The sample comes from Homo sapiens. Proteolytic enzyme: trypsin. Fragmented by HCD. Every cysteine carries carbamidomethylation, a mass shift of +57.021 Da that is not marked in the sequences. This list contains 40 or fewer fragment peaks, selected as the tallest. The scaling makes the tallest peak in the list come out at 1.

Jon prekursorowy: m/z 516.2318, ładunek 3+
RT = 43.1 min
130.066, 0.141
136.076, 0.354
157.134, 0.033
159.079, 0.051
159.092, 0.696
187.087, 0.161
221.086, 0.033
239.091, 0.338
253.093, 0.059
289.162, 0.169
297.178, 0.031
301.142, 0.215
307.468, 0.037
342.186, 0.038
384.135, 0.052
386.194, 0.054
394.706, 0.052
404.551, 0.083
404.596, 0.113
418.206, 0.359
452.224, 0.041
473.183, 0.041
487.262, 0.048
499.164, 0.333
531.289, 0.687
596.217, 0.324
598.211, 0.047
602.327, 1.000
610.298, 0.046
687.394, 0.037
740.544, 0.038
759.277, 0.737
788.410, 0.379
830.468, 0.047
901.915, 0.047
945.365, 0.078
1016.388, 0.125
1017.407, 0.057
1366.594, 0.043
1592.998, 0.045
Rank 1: DHMDPYWALENR
Assignment confidence: 99%
Molecular formula: C68H95N19O21S; Backbone bonds with an ion: 9 of 11; Protein match: Bestrophin-1 (BEST1, O76090); Protein's organism: Homo sapiens; Stretches of unproven order: D1-H2, N11-R12
Marked peaks: 136.076 -> imm(Y); 159.092 -> imm(W); 253.093 -> b_2; 289.162 -> y_2; 384.135 -> b_3; 386.194 -> y_6-NH3 2+; 394.706 -> y_6 2+; 418.206 -> y_3; 473.183 -> b_7 2+; 499.164 -> b_4; 531.289 -> y_4; 596.217 -> b_5; 602.327 -> y_5; 759.277 -> b_6; 788.410 -> y_6; 945.365 -> b_7; 1016.388 -> b_8